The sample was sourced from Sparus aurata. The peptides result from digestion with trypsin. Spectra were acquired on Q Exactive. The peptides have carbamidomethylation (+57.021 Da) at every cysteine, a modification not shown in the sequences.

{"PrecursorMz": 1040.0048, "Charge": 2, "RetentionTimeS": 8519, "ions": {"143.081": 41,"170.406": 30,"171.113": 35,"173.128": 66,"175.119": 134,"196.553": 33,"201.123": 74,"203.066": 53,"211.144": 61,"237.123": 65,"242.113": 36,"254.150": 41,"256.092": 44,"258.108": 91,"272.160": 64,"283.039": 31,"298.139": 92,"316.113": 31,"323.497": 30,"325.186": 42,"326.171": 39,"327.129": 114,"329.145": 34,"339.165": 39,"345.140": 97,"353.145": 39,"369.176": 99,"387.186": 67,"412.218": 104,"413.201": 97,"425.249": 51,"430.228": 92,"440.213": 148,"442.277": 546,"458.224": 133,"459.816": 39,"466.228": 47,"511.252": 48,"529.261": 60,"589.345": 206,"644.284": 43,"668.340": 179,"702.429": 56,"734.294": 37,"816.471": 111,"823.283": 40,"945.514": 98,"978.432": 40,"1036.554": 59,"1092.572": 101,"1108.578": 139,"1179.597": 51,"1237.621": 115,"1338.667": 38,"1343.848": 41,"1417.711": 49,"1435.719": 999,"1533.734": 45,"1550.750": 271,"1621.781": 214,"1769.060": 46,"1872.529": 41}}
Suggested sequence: AADSLADPTEYENLFPGLR
Posterior probability: 99%
Error: -0.3 ppm
Matched intensity: 72%
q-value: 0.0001
Source protein: Coatomer subunit beta' (COPB2, A0A671Z3D3)
Location: 784-802
Taxon: Sparus aurata
Observed mass: 2077.995 Da
Identified fragments: y12 = 1435.719, y4 = 442.277, y13 = 1550.750, y14 = 1621.781, y5 = 589.345, b5-H2O = 440.213, y9 = 1108.578, y1 = 175.119, b5 = 458.224, y10 = 1237.621, b4-H2O = 327.129, y7 = 816.471, y8 = 945.514, b4 = 345.140, a5 = 430.228, b3 = 258.108, int(SL) = 201.123, int(ADSL) = 387.186, int(SL-CO) = 173.128, int(SLA) = 272.160, b6 = 529.261, y6 = 702.429, int(DS) = 203.066, y4-NH3 = 425.249, y12-H2O = 1417.711, b6-H2O = 511.252, b7 = 644.284, int(SLA-H2O) = 254.150, b2 = 143.081, y11 = 1338.667, int(PTEYEN) = 734.294, int(GL) = 171.113